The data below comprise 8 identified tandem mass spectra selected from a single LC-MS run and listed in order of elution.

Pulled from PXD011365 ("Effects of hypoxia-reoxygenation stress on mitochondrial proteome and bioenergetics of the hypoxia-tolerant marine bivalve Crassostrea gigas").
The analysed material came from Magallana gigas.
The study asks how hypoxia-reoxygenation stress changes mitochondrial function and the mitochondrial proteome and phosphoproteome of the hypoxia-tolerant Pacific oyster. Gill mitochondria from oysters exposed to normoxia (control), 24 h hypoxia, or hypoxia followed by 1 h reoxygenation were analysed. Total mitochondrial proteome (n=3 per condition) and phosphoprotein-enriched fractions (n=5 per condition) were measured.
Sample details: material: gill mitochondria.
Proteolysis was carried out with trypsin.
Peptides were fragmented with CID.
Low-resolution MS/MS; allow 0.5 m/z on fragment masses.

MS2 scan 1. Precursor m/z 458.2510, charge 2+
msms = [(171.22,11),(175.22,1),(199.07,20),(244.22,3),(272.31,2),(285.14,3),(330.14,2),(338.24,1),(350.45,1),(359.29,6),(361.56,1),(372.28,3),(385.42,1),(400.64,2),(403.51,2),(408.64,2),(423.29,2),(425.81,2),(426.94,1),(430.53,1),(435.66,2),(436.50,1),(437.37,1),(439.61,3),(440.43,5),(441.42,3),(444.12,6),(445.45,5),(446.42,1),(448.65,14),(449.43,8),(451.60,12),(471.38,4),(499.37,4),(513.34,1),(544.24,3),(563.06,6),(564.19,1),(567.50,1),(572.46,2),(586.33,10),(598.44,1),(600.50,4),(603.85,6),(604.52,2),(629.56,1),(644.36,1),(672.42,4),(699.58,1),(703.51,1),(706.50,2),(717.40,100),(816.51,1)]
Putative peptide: VVMDVQPK
P(correct): 0.99
Cleavages seen: 5 of 7; Observed mass: 914.487 Da; Order not shown by the fragments: P7-K8
Labelled peaks: y2 = 244.22 | y3 = 372.28 | y4 = 471.38 | y5 = 586.33 | y6 = 717.40 | y6 2+ = 359.29 | b2 = 199.07 | b5 = 544.24 | b6 = 672.42 | a2 = 171.22

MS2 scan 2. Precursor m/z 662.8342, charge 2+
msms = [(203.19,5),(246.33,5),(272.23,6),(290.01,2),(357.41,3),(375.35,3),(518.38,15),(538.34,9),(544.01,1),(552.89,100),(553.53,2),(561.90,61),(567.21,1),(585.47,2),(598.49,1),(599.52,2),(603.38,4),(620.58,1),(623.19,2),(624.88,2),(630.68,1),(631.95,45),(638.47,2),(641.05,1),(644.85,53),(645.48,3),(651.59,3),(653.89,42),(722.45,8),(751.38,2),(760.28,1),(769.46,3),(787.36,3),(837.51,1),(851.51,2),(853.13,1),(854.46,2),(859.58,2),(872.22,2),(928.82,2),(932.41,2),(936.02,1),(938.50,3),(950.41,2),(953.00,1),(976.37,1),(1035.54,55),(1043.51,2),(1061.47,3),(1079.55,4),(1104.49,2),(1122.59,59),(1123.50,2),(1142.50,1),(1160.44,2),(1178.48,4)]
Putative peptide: TTSPSEALYEVK
P(correct): 0.99
Cleavages seen: 10 of 11; Species: Magallana gigas; Observed mass: 1323.654 Da; Order not shown by the fragments: none
Labelled peaks: y2 = 246.33 | y3 = 375.35 | y4 = 538.34 | y5 = 651.59 | y6 = 722.45 | y7 = 851.51 | y8 = 938.50 | y9 = 1035.54 | y9 2+ = 518.38 | y10 = 1122.59 | y10 2+ = 561.90 | b2 = 203.19 | b6 = 603.38 | b8 = 787.36 | b9 = 950.41 | b10 = 1079.55 | b11 = 1178.48 | y3-H2O = 357.41 | y10-H2O 2+ = 552.89 | b3-H2O = 272.23 | b6-H2O = 585.47 | b8-H2O = 769.46 | b9-H2O = 932.41 | b10-H2O = 1061.47 | precursor-H2O 2+ = 653.89 | y10 iso1 = 1123.50

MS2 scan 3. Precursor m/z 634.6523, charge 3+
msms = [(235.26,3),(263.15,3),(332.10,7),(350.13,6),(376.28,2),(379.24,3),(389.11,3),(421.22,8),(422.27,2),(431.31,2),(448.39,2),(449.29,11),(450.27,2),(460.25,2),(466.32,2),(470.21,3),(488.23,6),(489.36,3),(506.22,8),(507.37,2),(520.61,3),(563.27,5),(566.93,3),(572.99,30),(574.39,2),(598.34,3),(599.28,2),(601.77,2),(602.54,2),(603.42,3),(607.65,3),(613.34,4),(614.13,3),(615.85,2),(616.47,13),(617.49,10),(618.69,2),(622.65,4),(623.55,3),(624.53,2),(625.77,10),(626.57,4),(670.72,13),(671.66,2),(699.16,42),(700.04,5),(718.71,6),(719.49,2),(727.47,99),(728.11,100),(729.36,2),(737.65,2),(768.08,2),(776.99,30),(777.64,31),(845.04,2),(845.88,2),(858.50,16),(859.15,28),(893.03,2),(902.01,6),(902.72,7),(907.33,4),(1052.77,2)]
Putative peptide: VSYVGGGGTNTGDALQHIR
P(correct): 0.90
Cleavages seen: 7 of 18; Observed mass: 1900.935 Da; Order not shown by the fragments: T9-R19
Labelled peaks: y11 2+ = 613.34 | y13 2+ = 670.72 | y14 2+ = 699.16 | y15 2+ = 727.47 | y16 2+ = 776.99 | y17 2+ = 858.50 | y17 3+ = 572.99 | y18 2+ = 902.01 | b3 = 350.13 | b4 = 449.29 | b5 = 506.22 | b6 = 563.27 | b4-H2O = 431.31 | a4 = 421.22 | b4 iso1 = 450.27 | b5 iso1 = 507.37

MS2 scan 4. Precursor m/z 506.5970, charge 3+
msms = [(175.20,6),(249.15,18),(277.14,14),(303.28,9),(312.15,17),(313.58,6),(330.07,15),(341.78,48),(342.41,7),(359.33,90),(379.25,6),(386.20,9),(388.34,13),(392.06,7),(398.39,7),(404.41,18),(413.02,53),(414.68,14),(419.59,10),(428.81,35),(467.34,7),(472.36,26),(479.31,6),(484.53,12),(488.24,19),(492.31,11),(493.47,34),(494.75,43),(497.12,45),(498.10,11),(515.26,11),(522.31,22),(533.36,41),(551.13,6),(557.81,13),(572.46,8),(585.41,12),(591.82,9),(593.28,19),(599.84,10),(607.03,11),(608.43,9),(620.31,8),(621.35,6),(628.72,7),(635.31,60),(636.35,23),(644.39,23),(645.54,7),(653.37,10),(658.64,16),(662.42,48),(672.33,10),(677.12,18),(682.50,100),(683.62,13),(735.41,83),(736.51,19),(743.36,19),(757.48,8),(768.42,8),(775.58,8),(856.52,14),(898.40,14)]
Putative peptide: VKDLESALEETQR
P(correct): 0.99
Cleavages seen: 7 of 12; Species: Magallana gigas; Observed mass: 1516.769 Da; Order not shown by the fragments: V1-E5, S6-A7
Labelled peaks: y1 = 175.20 | y2 = 303.28 | y3 = 404.41 | y4 = 533.36 | y5 = 662.42 | y6 = 775.58 | y6 2+ = 388.34 | y8 2+ = 467.34 | b5 = 585.41 | b7 = 743.36 | b8 = 856.52 | b8 2+ = 428.81 | b9 2+ = 493.47 | b10 2+ = 557.81 | b11 2+ = 608.43 | y3-H2O = 386.20 | y4-H2O = 515.26 | y5-H2O = 644.39 | y6-H2O 2+ = 379.25 | b9-H2O 2+ = 484.53 | b6 or b12 2+ = 672.33 | y5-H2O iso1 = 645.54

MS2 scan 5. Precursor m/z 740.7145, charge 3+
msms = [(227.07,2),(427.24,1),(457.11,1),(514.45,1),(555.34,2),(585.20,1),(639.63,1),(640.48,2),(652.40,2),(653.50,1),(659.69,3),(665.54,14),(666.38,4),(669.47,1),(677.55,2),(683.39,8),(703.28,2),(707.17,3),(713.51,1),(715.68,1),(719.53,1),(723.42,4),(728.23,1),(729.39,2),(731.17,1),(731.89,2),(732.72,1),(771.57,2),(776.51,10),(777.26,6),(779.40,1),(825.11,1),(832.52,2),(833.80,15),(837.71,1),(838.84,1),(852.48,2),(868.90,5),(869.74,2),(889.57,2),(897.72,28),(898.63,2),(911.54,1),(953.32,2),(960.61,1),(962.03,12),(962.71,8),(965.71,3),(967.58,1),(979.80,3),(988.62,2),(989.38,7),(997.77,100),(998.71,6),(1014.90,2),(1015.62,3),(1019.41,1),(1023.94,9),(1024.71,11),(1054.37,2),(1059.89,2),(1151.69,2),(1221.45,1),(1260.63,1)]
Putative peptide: IIAEGANGPTTM(+15.99)GADKIFLER
P(correct): 0.90
Cleavages seen: 8 of 20; Observed mass: 2219.122 Da; Order not shown by the fragments: G8-E20
Labelled peaks: y14 2+ = 776.51 | y15 2+ = 833.80 | y16 2+ = 868.90 | y17 2+ = 897.72 | y18 2+ = 962.03 | y19 2+ = 997.77 | y19 3+ = 665.54 | y20 2+ = 1054.37 | b20 2+ = 1023.94 | y19-H2O 2+ = 988.62 | b7-NH3 = 652.40

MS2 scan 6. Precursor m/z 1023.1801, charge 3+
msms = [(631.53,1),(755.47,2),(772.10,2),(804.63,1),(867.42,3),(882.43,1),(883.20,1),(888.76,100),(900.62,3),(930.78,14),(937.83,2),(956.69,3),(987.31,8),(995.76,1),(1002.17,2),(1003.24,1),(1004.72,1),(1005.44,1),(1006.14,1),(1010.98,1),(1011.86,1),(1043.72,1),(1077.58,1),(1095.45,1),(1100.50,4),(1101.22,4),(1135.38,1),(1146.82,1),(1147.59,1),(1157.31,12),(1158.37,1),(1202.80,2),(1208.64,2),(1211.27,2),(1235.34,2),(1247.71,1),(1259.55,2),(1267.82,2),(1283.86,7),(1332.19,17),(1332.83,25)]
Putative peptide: EAGFPPGVINIIPGYGPTAGGAIASHM(+15.99)DVDK
P(correct): 0.90
Cleavages seen: 8 of 30; Observed mass: 3066.518 Da; Order not shown by the fragments: E1-A2, G3-F4, G7-V8, N10-I11, P13-K31
Labelled peaks: y19 2+ = 930.78 | y20 2+ = 987.31 | y22 2+ = 1100.50 | y23 2+ = 1157.31 | y25 2+ = 1235.34 | y26 2+ = 1283.86 | y27 2+ = 1332.19 | y27 3+ = 888.76 | y29 3+ = 956.69 | b8 = 755.47

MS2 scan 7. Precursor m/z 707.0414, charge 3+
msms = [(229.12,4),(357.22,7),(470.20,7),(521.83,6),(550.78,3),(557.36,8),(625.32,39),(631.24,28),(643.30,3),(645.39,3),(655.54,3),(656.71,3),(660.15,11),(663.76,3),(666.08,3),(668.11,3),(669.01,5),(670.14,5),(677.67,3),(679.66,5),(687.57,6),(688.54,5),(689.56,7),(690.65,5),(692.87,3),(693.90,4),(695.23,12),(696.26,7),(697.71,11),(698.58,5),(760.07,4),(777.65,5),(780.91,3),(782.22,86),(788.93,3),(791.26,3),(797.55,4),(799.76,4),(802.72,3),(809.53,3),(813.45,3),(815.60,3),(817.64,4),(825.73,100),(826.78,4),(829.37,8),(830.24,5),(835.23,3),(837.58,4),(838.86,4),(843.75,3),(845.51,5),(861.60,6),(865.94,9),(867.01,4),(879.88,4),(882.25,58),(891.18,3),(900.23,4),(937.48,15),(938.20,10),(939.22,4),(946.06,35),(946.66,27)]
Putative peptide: VEQISPFPYDLVRDEIAK
P(correct): 0.90
Cleavages seen: 6 of 17; Observed mass: 2118.102 Da; Order not shown by the fragments: V1-E2, P6-F7, P8-V12, R13-K18
Labelled peaks: y11 2+ = 660.15 | y13 2+ = 782.22 | y14 2+ = 825.73 | y15 2+ = 882.25 | y16 2+ = 946.06 | y16 3+ = 631.24 | b2 = 229.12 | b3 = 357.22 | b4 = 470.20 | b12 2+ = 695.23 | y16-NH3 2+ or y16-H2O 2+ = 937.48

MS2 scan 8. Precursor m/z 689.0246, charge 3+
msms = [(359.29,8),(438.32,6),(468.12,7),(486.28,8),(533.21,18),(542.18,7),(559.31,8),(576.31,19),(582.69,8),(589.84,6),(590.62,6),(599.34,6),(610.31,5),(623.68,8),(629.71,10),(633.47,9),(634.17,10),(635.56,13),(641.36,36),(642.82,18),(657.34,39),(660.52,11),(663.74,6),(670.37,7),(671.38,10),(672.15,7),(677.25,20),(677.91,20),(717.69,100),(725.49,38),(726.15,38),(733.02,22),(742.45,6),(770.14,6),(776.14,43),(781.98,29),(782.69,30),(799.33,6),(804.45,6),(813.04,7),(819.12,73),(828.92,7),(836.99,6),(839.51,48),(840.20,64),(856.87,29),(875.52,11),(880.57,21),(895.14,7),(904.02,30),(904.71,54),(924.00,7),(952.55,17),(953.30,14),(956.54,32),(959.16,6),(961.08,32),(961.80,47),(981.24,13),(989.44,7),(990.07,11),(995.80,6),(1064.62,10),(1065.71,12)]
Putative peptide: SGNEDLALSLTQWVFKEK
P(correct): 0.99
Cleavages seen: 9 of 17; Observed mass: 2064.052 Da; Order not shown by the fragments: A7-L8, T11-K18
Labelled peaks: y8 = 1065.71 | y9 2+ = 589.84 | y10 2+ = 633.47 | y12 2+ = 725.49 | y13 2+ = 781.98 | y14 2+ = 839.51 | y15 2+ = 904.02 | y16 2+ = 961.08 | y16 3+ = 641.36 | y17 2+ = 989.44 | y8 2+ or y4-H2O = 533.21